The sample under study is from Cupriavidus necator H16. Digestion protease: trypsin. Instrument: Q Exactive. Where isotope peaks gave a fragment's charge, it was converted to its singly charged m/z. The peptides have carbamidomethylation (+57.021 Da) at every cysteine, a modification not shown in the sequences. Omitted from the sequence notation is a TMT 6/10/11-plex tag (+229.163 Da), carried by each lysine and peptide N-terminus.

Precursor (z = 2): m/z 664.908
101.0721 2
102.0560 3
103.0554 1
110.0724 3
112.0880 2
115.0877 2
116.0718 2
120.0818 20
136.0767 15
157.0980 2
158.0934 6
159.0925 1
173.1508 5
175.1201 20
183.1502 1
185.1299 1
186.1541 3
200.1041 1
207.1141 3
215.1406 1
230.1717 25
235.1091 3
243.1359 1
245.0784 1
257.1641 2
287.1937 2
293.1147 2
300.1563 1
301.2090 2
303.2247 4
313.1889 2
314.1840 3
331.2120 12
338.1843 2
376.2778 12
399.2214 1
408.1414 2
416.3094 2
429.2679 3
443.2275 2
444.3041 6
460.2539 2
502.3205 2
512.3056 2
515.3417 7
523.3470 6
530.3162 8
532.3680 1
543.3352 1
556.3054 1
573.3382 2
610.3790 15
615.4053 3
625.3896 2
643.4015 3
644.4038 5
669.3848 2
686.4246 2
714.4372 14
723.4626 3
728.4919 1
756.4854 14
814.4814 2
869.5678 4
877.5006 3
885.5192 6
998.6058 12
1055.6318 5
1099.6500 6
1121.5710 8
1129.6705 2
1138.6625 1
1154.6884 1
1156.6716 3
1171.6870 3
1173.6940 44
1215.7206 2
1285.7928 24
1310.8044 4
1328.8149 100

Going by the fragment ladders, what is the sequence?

Precursor at m/z 664.908 and 2+, hence neutral mass 1327.801 Da.

The y ions, taken from the C-terminus, build up from water plus a proton (19.018):
y1 175.1201: +156.1023 = R
y? 460.2539: +285.1338 = maybe E + R, or V + W; order not shown
y? 573.3382: +113.0843 = L/I
y? 686.4246: +113.0864 = L/I
y? 814.4814: +128.0568 = Q
y? 885.5192: +71.0378 = A
Difference between MH+ and the last y ion: 443.29 = maybe L/I + T, after taking off the terminal +229.16; order not shown

Starting from a proton (1.007), the b series reads from the N-terminus:
b2 444.3041: +443.2968 = maybe L/I + T, after taking off the terminal +229.16; order not shown
b3 515.3417: +71.0376 = A
b4 643.4015: +128.0598 = Q
b5 756.4854: +113.0839 = L/I
b6 869.5678: +113.0824 = L/I
b7 998.6058: +129.0380 = E
b8 1055.6318: +57.0260 = G
The last b ion falls 255.17 short of MH+ minus water, which corresponds to maybe R + V; order not shown

From b 1055.6318, y 175.1201 and the neutral mass: 99.06 = V

From these steps alone: [443.2968 Da]AQLLEGVR. Each L may be isoleucine.

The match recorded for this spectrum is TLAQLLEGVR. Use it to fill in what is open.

443.2968: (tmt)-TL, 443.295 by calculation
Whole peptide: calculated 1327.803 Da, measured 1327.801.

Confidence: 0.99
Peak labels:
ion	m/z
y_1	175.1201
y_4	460.2539
y_5	573.3382
y_6	686.4246
y_7	814.4814
y_8	885.5192
b_2	444.3041
b_3	515.3417
b_4	643.4015
b_5	756.4854
b_6	869.5678
b_7	998.6058
b_8	1055.6318
y_1-NH3	158.0934
y_2-NH3	257.1641
y_3-NH3	314.1840
y_4-NH3	443.2275
b_4-H2O	625.3896
a_1	303.2247
a_2	416.3094
a_4	615.4053
a_5	728.4919
p	1328.8149
internal LEG	300.1563
internal LAQ	313.1889
imm(Q)	101.0721
imm(E)	102.0560
imm(R-NH3)	112.0880
whole tag	230.1717